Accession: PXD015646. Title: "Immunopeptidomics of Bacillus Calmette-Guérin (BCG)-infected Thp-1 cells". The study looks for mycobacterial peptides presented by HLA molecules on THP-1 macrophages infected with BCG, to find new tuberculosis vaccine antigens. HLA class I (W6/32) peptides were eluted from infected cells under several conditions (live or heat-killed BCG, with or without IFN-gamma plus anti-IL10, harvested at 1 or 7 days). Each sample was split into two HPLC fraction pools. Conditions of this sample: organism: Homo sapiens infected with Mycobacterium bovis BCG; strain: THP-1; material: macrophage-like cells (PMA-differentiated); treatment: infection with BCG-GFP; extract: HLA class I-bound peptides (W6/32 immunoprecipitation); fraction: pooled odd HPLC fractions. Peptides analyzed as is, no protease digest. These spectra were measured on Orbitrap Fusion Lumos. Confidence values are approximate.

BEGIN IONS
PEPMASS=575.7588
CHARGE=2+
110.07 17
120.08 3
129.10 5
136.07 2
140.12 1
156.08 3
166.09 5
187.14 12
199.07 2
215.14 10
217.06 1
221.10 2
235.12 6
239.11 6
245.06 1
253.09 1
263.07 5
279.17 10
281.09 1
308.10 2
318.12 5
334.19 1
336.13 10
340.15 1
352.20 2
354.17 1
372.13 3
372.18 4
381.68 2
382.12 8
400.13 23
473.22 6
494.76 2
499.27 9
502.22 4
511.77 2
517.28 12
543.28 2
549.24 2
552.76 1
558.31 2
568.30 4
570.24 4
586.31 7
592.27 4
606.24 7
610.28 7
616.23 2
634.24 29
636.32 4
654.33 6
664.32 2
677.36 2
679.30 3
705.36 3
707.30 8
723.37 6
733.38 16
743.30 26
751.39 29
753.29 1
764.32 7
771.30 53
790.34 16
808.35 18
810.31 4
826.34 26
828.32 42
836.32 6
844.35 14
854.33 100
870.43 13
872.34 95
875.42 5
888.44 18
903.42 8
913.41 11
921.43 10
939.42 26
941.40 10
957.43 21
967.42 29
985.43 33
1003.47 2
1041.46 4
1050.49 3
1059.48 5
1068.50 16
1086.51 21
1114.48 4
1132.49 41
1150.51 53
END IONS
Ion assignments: 166.09 y(1) | 279.17 y(2) | 517.28 y(4) | 654.33 y(5) | 751.39 y(6) | 888.44 y(7) | 1003.47 y(8) | 263.07 b(2) | 400.13 b(3) | 634.24 b(5) | 771.30 b(6) | 872.34 b(7) | 985.43 b(8) | 499.27 y(4)-H2O | 636.32 y(5)-H2O | 733.38 y(6)-H2O | 870.43 y(7)-H2O | 199.07 b(2)-CH4SO | 245.06 b(2)-H2O | 336.13 b(3)-CH4SO | 382.12 b(3)-H2O | 570.24 b(5)-CH4SO | 616.23 b(5)-H2O | 707.30 b(6)-CH4SO | 753.29 b(6)-H2O | 808.35 b(7)-CH4SO | 854.33 b(7)-H2O | 921.43 b(8)-CH4SO | 967.42 b(8)-H2O | 372.13 a(3) | 606.24 a(5) | 743.30 a(6) | 844.35 a(7) | 957.43 a(8) | 1150.51 parent | 187.14 int. TL-CO | 215.14 int. TL | 221.10 int. HT-H2O | 235.12 int. HP | 239.11 int. HT | 253.09 int. DH | 334.19 int. HTL-H2O | 352.20 int. HTL | 372.18 int. HPH | 473.22 int. PHHT | 586.31 int. PHHTL | 110.07 imm(H) | 120.08 imm(F)
Ranking:
#1 M[Oxidation]DHPHHTLF 99%
Mods: oxidation on M1 | Formula: C51H71N15O14S | Intensity explained: 70% | Backbone bonds with an ion: 8 of 8 | From protein: Serine-protein kinase ATM (ATM, Q13315) | Order not fixed by the main ion series: none